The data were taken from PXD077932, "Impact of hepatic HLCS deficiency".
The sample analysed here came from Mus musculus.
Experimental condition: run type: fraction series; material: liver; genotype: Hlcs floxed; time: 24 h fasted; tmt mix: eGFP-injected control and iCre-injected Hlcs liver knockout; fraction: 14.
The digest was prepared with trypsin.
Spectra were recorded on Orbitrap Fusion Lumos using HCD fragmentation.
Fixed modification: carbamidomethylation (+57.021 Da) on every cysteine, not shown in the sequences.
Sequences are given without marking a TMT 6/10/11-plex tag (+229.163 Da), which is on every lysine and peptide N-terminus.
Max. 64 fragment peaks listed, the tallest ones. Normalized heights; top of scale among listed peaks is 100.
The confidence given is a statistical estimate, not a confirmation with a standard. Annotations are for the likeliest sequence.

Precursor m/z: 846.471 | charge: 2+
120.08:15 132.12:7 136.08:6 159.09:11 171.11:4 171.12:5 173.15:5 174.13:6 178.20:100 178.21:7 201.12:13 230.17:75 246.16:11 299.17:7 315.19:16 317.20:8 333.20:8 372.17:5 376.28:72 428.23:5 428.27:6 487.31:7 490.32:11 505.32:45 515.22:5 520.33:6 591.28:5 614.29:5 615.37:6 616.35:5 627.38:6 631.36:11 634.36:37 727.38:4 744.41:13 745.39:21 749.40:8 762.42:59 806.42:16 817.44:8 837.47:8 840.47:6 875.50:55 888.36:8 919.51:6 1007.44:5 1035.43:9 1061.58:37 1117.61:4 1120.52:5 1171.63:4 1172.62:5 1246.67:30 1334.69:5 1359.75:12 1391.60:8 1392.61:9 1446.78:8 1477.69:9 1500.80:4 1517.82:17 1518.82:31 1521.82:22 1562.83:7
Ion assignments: -
Candidate peptides: no confident match